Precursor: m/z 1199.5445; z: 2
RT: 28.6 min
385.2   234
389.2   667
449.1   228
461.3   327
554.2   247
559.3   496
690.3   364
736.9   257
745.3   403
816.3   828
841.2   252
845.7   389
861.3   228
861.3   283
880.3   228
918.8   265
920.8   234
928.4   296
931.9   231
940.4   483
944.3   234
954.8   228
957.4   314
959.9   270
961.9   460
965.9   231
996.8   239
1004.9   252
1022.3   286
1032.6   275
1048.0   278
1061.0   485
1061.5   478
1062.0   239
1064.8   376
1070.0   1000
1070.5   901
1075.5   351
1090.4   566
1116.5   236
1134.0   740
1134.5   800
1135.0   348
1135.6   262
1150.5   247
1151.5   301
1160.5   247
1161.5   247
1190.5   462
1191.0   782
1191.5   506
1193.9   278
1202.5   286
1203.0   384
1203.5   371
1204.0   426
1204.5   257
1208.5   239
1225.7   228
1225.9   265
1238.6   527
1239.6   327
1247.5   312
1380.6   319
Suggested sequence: SNVEEADAAMAASPHAVDGNTVEL
Confidence: 0.90
Modifications: none
Elemental formula: C98H156N28O40S
Calculated mass: 2397.0754 Da
Precursor error: -0.4 ppm
Matched intensity: 20%
Bond coverage: 7 of 23
From protein: Heterogeneous nuclear ribonucleoprotein A0 (HNRNPA0, Q13151)
Protein's organism: Homo sapiens
Neutral mass: 2397.074 Da
Stretches of unproven order: S1-E5, A6-D7, A9-M10, P14-N20, T21-L24
Labelled peaks: 461.3 (y4); 559.3 (b5); 745.3 (b7); 816.3 (b8); 920.8 (y19^2); 1151.5 (y11); 1160.5 (b12); 1190.5 (parent-18^2); 1238.6 (y12); 1239.6 (y12 isotope); 1247.5 (b13); 1380.6 (y14)

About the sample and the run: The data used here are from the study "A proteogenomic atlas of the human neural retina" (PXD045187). The specimen is from Homo sapiens. Sample details: material: neural retina; clinical group: healthy (no visual impairment). Digested with chymotrypsin. Recorded on timsTOF Pro 2. Low-resolution MS/MS; allow 0.5 m/z on fragment masses.